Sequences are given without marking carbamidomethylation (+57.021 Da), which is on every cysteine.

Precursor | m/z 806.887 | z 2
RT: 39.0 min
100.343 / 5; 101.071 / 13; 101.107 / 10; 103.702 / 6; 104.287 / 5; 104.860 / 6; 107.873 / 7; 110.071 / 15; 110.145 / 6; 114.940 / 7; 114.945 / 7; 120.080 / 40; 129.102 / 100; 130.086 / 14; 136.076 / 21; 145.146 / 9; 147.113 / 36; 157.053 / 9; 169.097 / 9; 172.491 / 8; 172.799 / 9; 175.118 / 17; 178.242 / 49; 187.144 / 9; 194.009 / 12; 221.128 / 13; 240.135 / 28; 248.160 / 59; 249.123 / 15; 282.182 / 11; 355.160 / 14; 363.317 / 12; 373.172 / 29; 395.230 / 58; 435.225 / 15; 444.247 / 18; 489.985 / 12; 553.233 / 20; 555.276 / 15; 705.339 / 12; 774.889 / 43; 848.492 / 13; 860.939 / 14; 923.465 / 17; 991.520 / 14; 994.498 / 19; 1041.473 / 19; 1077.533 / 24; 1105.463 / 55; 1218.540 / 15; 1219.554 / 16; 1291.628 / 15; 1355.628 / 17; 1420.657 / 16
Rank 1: KEDVM[Oxidation]ADWNIFTK (0.99)
PTMs: oxidation on M5
Chemical formula: C72H109N17O23S
Calculated monoisotopic mass: 1611.7603 Da
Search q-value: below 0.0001
Residues whose order the peaks leave open: K1-E2, V4-M5, D7-N9
Matched peaks:
147.113,y1
248.160,y2
395.230,y3
923.465,y7
994.498,y8
1355.628,y11
373.172,b3
1105.463,b9
553.233,b9++
1218.540,b10
129.102,y1-H2O
130.086,y1-NH3
1077.533,y9-CH4SO
1291.628,y11-CH4SO
240.135,b2-H2O
355.160,b3-H2O
555.276,b5-CH4SO
101.107,a1
774.889,prec-CH4SO++
221.128,FT-CO internal
249.123,FT internal
120.080,F immonium
1219.554,b10 13C

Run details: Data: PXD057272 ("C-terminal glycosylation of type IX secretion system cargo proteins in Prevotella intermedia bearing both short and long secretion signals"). The sample is from Prevotella intermedia ATCC 25611 = DSM 20706. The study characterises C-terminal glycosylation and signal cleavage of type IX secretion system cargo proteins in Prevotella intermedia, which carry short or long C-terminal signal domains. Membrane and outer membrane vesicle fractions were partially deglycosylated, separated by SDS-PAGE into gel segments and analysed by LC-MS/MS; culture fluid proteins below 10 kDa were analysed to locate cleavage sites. Sample details: strain: ATCC 25611; medium: brain-heart infusion and tryptic soy broth with hemin, vitamin K and cysteine; time: 24 h growth. Peptides were generated by digestion with trypsin. The measurements were made on Orbitrap Fusion Lumos.